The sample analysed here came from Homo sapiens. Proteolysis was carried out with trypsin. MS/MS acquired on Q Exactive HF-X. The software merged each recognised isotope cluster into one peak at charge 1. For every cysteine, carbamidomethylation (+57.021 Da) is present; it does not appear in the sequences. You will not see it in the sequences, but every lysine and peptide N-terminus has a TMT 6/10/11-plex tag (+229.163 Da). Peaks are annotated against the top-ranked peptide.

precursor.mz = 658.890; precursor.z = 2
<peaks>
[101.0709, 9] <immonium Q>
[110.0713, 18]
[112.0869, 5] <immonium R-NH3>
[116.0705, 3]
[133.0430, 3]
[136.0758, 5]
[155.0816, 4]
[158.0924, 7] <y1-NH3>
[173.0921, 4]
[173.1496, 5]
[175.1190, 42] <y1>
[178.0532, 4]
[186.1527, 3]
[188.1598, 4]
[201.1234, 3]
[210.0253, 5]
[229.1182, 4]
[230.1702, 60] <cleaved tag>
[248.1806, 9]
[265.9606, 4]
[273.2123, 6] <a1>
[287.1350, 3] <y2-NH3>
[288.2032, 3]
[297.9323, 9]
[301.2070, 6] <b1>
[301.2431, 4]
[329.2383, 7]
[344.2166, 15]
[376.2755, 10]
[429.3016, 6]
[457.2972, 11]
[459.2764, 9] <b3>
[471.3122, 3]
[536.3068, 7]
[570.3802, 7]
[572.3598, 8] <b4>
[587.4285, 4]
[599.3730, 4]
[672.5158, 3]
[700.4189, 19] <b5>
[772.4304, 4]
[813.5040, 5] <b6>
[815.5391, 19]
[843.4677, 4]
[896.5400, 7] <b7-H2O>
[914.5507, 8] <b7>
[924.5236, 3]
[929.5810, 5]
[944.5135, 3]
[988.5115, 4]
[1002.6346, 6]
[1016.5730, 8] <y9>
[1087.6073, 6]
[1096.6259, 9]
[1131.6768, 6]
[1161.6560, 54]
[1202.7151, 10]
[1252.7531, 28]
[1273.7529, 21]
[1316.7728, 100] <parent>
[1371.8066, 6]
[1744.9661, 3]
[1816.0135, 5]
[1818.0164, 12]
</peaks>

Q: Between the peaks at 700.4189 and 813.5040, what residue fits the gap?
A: A difference of 113.0851 is observed; it matches leucine or isoleucine (L/I), residue mass 113.0841.

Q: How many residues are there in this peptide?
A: Peptide length = 10 residues.

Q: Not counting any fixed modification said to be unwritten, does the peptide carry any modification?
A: Modifications to report: none.

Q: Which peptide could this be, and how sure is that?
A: AGTLQLTVER
Reliability: 0.99

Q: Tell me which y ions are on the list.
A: y1 and y9.

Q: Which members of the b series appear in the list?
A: b1, b3, b4, b5, b6 and b7.